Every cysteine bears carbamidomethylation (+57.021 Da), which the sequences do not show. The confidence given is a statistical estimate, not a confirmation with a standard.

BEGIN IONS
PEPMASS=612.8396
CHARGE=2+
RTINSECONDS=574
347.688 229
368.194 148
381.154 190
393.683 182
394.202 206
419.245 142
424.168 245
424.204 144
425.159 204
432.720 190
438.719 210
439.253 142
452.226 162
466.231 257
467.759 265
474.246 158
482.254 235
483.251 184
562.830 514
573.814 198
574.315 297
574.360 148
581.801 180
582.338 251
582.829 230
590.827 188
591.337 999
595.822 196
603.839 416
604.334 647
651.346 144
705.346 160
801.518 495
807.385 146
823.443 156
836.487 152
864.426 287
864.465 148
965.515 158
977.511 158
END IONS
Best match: no peptide assigned
Neutral mass: 1223.665 Da

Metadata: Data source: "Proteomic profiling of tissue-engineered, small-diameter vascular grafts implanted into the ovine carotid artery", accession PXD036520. The sample originates from Ovis aries. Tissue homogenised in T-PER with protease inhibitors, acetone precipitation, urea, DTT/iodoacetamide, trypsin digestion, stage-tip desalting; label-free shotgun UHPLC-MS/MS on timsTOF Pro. The peptides result from digestion with trypsin. The experiment used timsTOF Pro as its mass spectrometer.